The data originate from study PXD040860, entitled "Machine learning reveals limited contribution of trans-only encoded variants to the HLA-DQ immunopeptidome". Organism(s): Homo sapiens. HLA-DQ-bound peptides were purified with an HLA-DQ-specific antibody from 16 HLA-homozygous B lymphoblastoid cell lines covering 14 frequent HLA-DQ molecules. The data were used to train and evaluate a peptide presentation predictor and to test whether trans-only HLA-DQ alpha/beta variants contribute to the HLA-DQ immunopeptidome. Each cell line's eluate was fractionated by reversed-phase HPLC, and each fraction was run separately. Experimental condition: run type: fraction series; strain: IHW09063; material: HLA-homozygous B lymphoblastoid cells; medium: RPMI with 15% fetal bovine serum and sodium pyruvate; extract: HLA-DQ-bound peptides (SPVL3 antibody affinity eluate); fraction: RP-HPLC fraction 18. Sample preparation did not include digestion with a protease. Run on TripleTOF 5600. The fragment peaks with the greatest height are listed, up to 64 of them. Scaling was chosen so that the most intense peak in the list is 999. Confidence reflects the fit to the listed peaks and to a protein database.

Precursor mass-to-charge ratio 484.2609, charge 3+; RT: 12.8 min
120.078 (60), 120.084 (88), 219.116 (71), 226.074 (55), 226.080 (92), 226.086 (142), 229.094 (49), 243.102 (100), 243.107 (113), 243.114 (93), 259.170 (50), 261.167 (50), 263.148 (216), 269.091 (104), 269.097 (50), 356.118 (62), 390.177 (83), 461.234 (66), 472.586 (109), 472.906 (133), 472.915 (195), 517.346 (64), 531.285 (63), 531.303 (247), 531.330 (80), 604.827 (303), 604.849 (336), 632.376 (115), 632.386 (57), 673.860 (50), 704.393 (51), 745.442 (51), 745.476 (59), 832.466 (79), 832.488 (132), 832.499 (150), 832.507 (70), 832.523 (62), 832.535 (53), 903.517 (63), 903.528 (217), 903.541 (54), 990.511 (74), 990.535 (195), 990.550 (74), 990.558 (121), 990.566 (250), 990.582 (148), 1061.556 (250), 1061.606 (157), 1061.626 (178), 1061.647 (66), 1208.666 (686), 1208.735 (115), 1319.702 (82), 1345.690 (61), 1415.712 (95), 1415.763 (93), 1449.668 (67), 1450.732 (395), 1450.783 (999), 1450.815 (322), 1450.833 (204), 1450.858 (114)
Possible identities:
* NQFASASLDRTIK, probability 99%
Modifications: none
Chemical formula: C62H103N19O21
Theoretical neutral mass: 1449.7576 Da
Precursor mass error: +2.3 ppm
Explained intensity: 39%
Bonds covered: 8 of 12
From protein: Coatomer subunit beta' (COPB2, P35606)
Residues: 156-168
Observed mass: 1449.761 Da
Stretches of unproven order: N1-Q2, R10-K13
Fragment assignments:
120.078 60 imm F
120.084 88 n/a
219.116 71 n/a
226.074 55 n/a
226.080 92 b2-NH3
226.086 142 n/a
229.094 49 n/a
243.102 100 n/a
243.107 113 b2
243.114 93 n/a
259.170 50 y4²⁺
261.167 50 n/a
263.148 216 n/a
269.091 104 n/a
269.097 50 n/a
356.118 62 n/a
390.177 83 b3
461.234 66 n/a
472.586 109 n/a
472.906 133 n/a
472.915 195 n/a
517.346 64 y4
531.285 63 n/a
531.303 247 y10²⁺
531.330 80 n/a
604.827 303 y11²⁺
604.849 336 n/a
632.376 115 y5
632.386 57 n/a
673.860 50 n/a
704.393 51 n/a
745.442 51 y6
745.476 59 n/a
832.466 79 n/a
832.488 132 y7
832.499 150 n/a
832.507 70 n/a
832.523 62 n/a
832.535 53 n/a
903.517 63 n/a
903.528 217 y8
903.541 54 n/a
990.511 74 n/a
990.535 195 n/a
990.550 74 n/a
990.558 121 y9
990.566 250 n/a
990.582 148 n/a
1061.556 250 n/a
1061.606 157 y10
1061.626 178 n/a
1061.647 66 n/a
1208.666 686 y11
1208.735 115 n/a
1319.702 82 y12-NH3
1345.690 61 n/a
1415.712 95 n/a
1415.763 93 n/a
1449.668 67 n/a
1450.732 395 n/a
1450.783 999 parent
1450.815 322 n/a
1450.833 204 n/a
1450.858 114 n/a